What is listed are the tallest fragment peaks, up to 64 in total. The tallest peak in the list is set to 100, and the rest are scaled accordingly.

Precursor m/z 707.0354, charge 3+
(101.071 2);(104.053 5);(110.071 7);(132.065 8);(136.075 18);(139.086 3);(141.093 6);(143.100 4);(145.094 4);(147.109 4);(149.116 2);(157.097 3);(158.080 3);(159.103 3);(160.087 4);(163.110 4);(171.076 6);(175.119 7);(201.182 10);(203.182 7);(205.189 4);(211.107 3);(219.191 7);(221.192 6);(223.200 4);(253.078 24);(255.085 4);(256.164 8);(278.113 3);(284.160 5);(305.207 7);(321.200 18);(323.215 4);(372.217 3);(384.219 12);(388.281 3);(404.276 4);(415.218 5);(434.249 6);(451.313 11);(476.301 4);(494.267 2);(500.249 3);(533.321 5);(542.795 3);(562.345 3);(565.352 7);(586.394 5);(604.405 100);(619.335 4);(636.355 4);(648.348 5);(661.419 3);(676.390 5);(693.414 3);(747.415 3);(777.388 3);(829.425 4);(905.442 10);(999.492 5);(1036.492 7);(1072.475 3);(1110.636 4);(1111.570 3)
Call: [iTRAQ8plex]-EVDEQMYNIQNK[iTRAQ8plex] (prob. 99%)
Chemical formula: C77[13C]14H147N23[15N]2O30S | Precursor mass error: -1.6 ppm | Intensity explained: 21% | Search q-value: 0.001
Explained peaks:
451.31  y1
565.35  y2
693.41  y3
434.25  b1
533.32  b2
648.35  b3
777.39  b4
905.44  b5
1036.49  b6
676.39  y3-NH3
101.07  immonium Q
104.05  immonium M
136.08  immonium Y
305.21  intact tag

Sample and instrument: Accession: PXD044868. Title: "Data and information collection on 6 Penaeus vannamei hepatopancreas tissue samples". The sample is from Penaeus vannamei. The sample: material: hepatopancreas; treatment: white spot syndrome virus infection; time: 12 h post infection. Digest: trypsin. The mass spectrometer was Q Exactive HF.